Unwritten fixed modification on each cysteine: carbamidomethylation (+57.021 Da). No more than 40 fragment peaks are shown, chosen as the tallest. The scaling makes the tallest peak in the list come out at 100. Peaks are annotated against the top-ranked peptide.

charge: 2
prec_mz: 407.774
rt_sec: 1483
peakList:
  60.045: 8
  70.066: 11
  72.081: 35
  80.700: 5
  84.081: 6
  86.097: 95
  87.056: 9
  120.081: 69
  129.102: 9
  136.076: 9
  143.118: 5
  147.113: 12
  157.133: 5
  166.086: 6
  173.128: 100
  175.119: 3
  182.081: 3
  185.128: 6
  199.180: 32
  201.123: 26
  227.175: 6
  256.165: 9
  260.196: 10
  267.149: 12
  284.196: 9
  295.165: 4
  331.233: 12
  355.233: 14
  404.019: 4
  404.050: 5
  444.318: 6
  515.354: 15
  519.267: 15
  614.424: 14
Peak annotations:
| m/z | ion |
|---|---|
| 147.113 | y1 |
| 260.196 | y2 |
| 331.233 | y3 |
| 444.318 | y4 |
| 515.354 | y5 |
| 614.424 | y6 |
| 201.123 | b2 |
| 129.102 | y1-H2O |
| 60.045 | a1 |
| 173.128 | a2 |
| 157.133 | int(AI-CO) |
| 185.128 | int(AI) |
| 256.165 | int(AIA) |
| 284.196 | int(LVA) |
| 355.233 | int(VAIA) |
| 72.081 | imm. V |
| 84.081 | imm. K-NH3 |
| 86.097 | imm. L/I |
Possible sequences:
#1 SLVAIALK: 0.99
Modifications: none | Chemical formula: C38H71N9O10 | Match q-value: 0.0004 | Organism: Homo sapiens | Termini: one end was not made by the enzyme | Order not fixed by the main ion series: S1-L2

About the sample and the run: The biological material was derived from Homo sapiens. The sample: material: neutrophil extracellular trap proteins (nuclease-released); treatment: PMA (phorbol 12-myristate 13-acetate); dose: 50 nM; time: 4 h stimulation; medium: RPMI 1640 with 2% human AB serum. The proteins were cleaved with trypsin. Spectrometer: Q Exactive.